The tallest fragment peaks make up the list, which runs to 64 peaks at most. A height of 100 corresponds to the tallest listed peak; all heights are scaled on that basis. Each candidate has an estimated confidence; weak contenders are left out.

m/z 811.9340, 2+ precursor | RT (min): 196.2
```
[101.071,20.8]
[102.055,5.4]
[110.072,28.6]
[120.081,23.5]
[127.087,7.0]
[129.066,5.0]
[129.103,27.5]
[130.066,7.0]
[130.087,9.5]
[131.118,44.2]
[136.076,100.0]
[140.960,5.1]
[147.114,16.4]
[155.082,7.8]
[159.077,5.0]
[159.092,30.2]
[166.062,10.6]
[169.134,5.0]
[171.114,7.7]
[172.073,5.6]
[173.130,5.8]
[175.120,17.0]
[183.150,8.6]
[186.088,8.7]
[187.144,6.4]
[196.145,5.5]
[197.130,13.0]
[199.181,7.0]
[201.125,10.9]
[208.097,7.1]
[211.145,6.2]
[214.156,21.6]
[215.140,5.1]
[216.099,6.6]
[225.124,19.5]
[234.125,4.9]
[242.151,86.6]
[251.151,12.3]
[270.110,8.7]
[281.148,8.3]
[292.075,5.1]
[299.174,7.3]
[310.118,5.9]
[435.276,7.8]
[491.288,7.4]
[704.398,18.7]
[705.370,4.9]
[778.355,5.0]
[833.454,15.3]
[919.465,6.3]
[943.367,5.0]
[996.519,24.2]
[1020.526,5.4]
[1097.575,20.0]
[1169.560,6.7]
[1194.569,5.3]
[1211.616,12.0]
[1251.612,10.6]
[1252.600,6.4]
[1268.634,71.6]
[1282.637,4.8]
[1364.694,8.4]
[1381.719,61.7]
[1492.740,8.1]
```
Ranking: {"IQIGNTYEGRPIYV": "almost certain"}
Chemical formula: C74H115N19O22 | Mass error: +4.3 ppm | Explained intensity: 57% | Bond coverage: 9 of 13 | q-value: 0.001 | Cleavage: one end was not made by the enzyme | Order not shown by the fragments: I1-Q2, G9-R10, P11-I12, Y13-V14
Fragment ions:
- 281.148: y2
- 491.288: y4
- 833.454: y7
- 996.519: y8
- 1097.575: y9
- 1211.616: y10
- 1268.634: y11
- 1381.719: y12
- 242.151: b2
- 919.465: b8
- 1194.569: y10-NH3
- 1251.612: y11-NH3
- 1364.694: y12-NH3
- 1492.740: y13-NH3
- 225.124: b2-NH3
- 214.156: a2
- 171.114: IG internal
- 172.073: GN internal
- 183.150: PI-CO internal
- 211.145: PI internal
- 216.099: NT internal
- 299.174: QIG internal
- 101.071: imm Q
- 102.055: imm E
- 136.076: imm Y

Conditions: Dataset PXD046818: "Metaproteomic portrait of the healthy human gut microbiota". The sample: organism: human gut metagenome; material: feces; clinical group: healthy. Cleavage enzyme: trypsin. Fragmentation by HCD; spectra measured on orbitrap.